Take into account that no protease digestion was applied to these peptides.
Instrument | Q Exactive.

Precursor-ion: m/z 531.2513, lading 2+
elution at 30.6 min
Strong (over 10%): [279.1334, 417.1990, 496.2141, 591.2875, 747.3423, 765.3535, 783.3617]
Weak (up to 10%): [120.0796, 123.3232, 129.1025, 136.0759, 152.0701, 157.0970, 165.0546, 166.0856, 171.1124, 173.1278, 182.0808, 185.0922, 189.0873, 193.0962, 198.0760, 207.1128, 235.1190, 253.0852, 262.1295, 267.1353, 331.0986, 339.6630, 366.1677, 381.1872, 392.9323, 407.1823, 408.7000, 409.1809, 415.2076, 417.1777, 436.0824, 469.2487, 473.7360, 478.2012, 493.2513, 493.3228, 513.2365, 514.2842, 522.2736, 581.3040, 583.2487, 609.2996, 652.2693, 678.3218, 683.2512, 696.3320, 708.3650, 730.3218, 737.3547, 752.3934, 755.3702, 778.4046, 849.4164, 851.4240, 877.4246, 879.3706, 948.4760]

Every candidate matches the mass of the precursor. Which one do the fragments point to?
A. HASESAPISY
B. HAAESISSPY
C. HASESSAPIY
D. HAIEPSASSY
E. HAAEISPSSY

The answer is HAAESISSPY, option B. Matching the b and y ions to the spectrum gives 2 for A, 8 for B, 1 for C, 1 for D and 4 for E.

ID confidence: 99%
Peak assignments: 136.0759 is Imm-Y; 157.0970 is internal-SP-CO; 182.0808 is y1; 185.0922 is internal-SP; 262.1295 is b3-H2O; 279.1334 is y2; 339.6630 is b7-H2O 2+; 366.1677 is y3; 381.1872 is a4; 409.1809 is b4; 417.1990 is internal-ESIS; 478.2012 is b5-H2O; 496.2141 is b5; 581.3040 is a6; 591.2875 is b6-H2O; 609.2996 is b6; 678.3218 is b7-H2O; 696.3320 is b7; 755.3702 is a8; 765.3535 is b8-H2O; 783.3617 is b8